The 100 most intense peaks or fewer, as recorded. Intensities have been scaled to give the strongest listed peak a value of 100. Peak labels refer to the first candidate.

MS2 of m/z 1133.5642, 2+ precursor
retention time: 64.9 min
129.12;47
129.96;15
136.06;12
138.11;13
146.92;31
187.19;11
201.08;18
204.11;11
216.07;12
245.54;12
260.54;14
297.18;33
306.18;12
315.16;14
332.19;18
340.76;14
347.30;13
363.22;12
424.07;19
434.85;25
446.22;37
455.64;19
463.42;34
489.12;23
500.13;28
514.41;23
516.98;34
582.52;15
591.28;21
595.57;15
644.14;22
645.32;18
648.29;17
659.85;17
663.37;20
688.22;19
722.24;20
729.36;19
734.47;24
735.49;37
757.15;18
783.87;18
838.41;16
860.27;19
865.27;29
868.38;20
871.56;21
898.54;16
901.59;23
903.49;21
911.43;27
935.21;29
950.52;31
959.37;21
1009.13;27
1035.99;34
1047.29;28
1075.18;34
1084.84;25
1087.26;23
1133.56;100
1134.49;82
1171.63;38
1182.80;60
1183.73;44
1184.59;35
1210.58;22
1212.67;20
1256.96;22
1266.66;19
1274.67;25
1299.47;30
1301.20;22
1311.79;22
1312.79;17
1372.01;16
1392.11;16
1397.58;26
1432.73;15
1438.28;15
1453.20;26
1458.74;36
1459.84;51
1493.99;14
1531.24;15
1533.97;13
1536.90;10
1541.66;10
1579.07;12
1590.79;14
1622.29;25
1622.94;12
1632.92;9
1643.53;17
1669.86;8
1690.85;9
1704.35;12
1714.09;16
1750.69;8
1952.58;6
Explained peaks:
1182.80 → y12
129.12 → y1-18
1183.73 → y12 13C
446.22 → b4
1458.74 → y14
463.42 → y5
297.18 → b3-18
146.92 → y1
500.13 → b5-17
734.47 → y8
1311.79 → y13
871.56 → y9
663.37 → y7
1312.79 → y13 13C
315.16 → b3
136.06 → Y immonium
216.07 → y2-18
187.19 → b2
1690.85 → b15
Call: VSQMAQYFEPLTHASIGTASK
Confidence: near certain
Modified residues: none
Precursor mass error: +1.7 ppm
Explained intensity: 23%
Precursor neutral mass: 2265.114 Da

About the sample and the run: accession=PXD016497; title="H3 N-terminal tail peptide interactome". This one is from Xenopus laevis. Sample conditions: material: egg extract; extract: biotinylated H3.3 N-terminal tail peptide pull-down, streptavidin beads. The digestion used trypsin. Fragment spectra were generated by HCD and measured on Orbitrap Fusion. Fragments were measured at unit resolution, so match them within 0.5 m/z.